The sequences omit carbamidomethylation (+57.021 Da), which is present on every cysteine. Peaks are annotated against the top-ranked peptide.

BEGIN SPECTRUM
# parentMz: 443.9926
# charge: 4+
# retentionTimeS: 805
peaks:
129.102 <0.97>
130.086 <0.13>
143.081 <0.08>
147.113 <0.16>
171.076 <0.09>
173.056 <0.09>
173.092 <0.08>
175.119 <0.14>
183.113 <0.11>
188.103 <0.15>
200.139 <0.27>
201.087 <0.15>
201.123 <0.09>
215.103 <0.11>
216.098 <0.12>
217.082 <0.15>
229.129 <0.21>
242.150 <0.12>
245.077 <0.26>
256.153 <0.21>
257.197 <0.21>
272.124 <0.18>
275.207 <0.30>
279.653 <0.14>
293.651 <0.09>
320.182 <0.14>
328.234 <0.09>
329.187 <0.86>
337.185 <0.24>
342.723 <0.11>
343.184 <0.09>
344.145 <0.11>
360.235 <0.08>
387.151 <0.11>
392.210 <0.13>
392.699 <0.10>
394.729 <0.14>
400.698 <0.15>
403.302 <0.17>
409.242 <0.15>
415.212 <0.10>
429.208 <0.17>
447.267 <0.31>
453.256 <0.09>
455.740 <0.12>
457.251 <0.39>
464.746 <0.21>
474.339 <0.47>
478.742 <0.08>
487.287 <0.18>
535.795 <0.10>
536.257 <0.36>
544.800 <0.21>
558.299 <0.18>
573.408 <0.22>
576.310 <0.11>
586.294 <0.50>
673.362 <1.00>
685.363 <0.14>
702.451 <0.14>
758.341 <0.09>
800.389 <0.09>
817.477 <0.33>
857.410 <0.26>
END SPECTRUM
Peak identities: {"129.10": "y1-H2O", "130.09": "y1-NH3", "147.11": "y1", "229.13": "b4 2+", "257.20": "y2-H2O", "272.12": "internal VDG", "275.21": "y2", "293.65": "b5 2+", "328.23": "internal AKK", "342.72": "y6-H2O 2+", "343.18": "b6 2+", "344.15": "internal DEV", "387.15": "internal DGVD", "400.70": "b7 2+", "403.30": "y3", "409.24": "y7 2+", "429.21": "b8 2+", "457.25": "b4", "474.34": "y4", "478.74": "b9 2+", "487.29": "y9 2+", "535.80": "y10-H2O 2+", "536.26": "b10 2+", "544.80": "y10 2+", "558.30": "a5", "573.41": "y5", "586.29": "b5", "685.36": "b6", "702.45": "y6", "800.39": "b7", "817.48": "y7", "857.41": "b8"}
Ranking:
- RKGDEVDGVDEVAKKK (0.99)
Chemical formula: C74H129N23O27
Monoisotopic mass: 1771.9428 Da
Mass error: -0.9 ppm
Precursor neutral mass: 1771.941 Da

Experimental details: The sample derives from Homo sapiens. Experimental condition: clinical group: histologically normal; time: fetal; material: ovary; extract: basic reversed-phase peptide fractionation; method: basic reversed-phase fractionation, LTQ Orbitrap Elite; fraction: 06. For digestion, trypsin was used. Peptide fragmentation: HCD.